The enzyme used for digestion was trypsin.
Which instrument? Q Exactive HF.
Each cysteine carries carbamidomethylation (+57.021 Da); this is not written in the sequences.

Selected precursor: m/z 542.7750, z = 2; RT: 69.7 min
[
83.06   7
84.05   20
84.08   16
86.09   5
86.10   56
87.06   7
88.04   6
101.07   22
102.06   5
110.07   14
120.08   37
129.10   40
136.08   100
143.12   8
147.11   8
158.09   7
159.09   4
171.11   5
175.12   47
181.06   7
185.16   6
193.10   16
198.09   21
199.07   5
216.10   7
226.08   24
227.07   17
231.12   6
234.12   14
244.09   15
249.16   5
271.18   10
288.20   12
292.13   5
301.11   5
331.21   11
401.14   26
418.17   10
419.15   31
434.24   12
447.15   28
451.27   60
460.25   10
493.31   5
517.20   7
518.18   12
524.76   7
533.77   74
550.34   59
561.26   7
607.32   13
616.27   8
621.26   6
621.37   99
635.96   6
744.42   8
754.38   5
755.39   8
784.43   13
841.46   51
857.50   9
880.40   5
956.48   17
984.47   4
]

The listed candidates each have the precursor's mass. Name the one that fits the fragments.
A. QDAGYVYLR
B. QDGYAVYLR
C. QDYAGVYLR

Answer: B

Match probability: 99%
What each peak is:
136.08: Imm-Y
621.37: y5+
533.77: parent-H2O++
451.27: y3+
550.34: y4+
86.10: Imm-L/I
841.46: y7+
175.12: y1+
447.15: b4-NH3+
226.08: b2-H2O+
101.07: a1+
84.05: Imm-Q-NH3
956.48: y8+
227.07: b2-NH3+
244.09: b2+
784.43: y6+
288.20: y2+
434.24: y3-NH3+
518.18: b5-NH3+
271.18: y2-NH3+
143.12: internal-AV-CO
616.27: b6-H2O+
216.10: a2+
158.09: y1-NH3+
517.20: b5-H2O+
88.04: Imm-D
292.13: internal-GYA
301.11: b3+
171.11: internal-AV
Probable co-eluting peptide: NFLKHNDFFEGVR (3+), giving y3+ 331.21, y4+ 460.25, y5+ 607.32, y6+ 754.38